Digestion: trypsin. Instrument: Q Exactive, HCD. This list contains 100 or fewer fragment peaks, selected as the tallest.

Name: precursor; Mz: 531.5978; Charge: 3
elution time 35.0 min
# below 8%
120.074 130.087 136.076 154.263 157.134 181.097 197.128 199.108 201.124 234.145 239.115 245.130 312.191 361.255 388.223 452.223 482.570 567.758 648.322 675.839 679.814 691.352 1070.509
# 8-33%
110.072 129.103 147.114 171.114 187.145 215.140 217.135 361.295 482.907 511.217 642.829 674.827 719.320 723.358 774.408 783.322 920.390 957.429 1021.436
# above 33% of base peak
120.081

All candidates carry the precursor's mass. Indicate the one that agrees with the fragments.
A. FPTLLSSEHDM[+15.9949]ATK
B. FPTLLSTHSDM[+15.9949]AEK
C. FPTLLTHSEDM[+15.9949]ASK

The answer is C. Matching b and y ions: 7 for A, 7 for B and 11 for C.

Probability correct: 99%
Fragment assignments: {"imm. H": 110.072, "imm. F": 120.081, "y1-H2O": 129.103, "y1-NH3": 130.087, "y1": 147.114, "int PT-CO": 171.114, "int PT-H2O": 181.097, "int TL-CO": 187.145, "int TL-H2O": 197.128, "int PT": 199.108, "int TL": 215.140, "a2": 217.135, "y2": 234.145, "int TH": 239.115, "b2": 245.130, "int PTL": 312.191, "y4-CH4SO": 388.223, "y4": 452.223, "y13³⁺": 482.570, "y9²⁺": 511.217, "y10²⁺": 567.758, "y12-CH4SO²⁺": 642.829, "y12²⁺": 674.827, "y13-CH4SO²⁺": 691.352, "y7-CH4SO": 719.320, "y13²⁺": 723.358, "y7": 783.322, "y8": 920.390, "y9-CH4SO": 957.429, "y9": 1021.436}